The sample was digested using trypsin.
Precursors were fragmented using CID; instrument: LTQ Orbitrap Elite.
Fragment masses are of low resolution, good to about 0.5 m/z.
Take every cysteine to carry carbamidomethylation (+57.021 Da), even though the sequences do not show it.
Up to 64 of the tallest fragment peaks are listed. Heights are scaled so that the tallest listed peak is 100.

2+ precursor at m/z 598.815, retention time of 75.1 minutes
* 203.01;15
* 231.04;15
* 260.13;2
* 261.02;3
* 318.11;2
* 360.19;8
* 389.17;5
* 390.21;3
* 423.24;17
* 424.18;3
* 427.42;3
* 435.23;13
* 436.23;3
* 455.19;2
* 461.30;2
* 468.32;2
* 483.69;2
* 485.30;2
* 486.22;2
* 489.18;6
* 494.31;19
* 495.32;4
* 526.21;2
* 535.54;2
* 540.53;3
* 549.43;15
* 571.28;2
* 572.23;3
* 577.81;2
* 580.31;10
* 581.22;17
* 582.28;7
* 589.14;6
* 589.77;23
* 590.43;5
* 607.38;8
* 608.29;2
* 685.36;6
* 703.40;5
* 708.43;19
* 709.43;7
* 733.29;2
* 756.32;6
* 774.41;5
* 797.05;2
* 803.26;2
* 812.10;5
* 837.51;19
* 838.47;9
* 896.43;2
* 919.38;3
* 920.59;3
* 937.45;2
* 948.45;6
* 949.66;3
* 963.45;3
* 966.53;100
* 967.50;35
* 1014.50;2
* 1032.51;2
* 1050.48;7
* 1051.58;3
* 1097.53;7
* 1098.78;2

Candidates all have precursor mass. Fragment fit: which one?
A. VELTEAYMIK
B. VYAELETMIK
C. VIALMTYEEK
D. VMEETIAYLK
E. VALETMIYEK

Candidate D: VMEETIAYLK.

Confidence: 0.99
Labelled peaks: 203.01: a2+ | 231.04: b2+ | 260.13: y2+ | 360.19: b3+ | 423.24: y3+ | 424.18: y3+ iso1 | 489.18: b4+ | 494.31: y4+ | 495.32: y4+ iso1 | 549.43: y9++ | 572.23: b5-H2O+ | 589.77: precursor-H2O++ | 607.38: y5+ | 608.29: y5+ iso1 | 685.36: b6-H2O+ | 703.40: b6+ | 708.43: y6+ | 709.43: y6+ iso1 | 756.32: b7-H2O+ | 774.41: b7+ | 837.51: y7+ | 838.47: y7+ iso1 | 919.38: b8-H2O+ | 937.45: b8+ | 948.45: y8-H2O+ | 966.53: y8+ | 967.50: y8+ iso1 | 1032.51: b9-H2O+ | 1050.48: b9+ | 1051.58: b9+ iso1 | 1097.53: y9+